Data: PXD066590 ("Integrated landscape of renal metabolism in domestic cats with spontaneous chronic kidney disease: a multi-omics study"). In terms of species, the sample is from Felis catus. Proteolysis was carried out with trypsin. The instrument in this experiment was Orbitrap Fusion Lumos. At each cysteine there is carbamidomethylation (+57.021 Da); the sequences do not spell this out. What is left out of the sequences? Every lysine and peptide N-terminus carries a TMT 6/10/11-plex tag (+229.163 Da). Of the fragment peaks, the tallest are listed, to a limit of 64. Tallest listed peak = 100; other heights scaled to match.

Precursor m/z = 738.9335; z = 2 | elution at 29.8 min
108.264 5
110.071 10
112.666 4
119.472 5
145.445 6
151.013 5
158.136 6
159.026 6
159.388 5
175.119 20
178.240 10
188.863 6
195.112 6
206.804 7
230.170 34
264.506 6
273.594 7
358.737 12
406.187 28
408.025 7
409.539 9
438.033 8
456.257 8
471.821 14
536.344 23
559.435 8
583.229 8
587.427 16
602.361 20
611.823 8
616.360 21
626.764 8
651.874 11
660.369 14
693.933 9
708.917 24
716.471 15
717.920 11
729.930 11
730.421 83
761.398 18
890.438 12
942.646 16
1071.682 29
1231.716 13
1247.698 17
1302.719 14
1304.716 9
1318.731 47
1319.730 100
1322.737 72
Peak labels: 175.119: y1 +R, 406.187: y3 +CA, 761.398: y6 +LIE, 890.438: y7 +E, 587.427: b1 +K, 716.471: b2 +E, 942.646: b4 +LI, 471.821: b4 2+, 1071.682: b5 +E, 536.344: b5 2+, 1231.716: b6 +C, 616.360: b6 2+, 651.874: b7 2+ +A, 559.435: a1, 729.930: precursor-H2O 2+, 730.421: precursor-NH3 2+, 230.170: whole tag
Possible identities:
1. KELIECAR: firm
Modifications: only the fixed ones; Molecular formula: C58[13C]8H115N15[15N]2O18S; Theoretical neutral mass: 1475.8536 Da; Precursor error: -0.8 ppm; Share of listed intensity explained: 43%; Bond coverage: 6 of 7; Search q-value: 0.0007; From protein: Talin 1 (TLN1, A0ABI7X3Y4); Residues: 1965-1972; Order taken from the database: none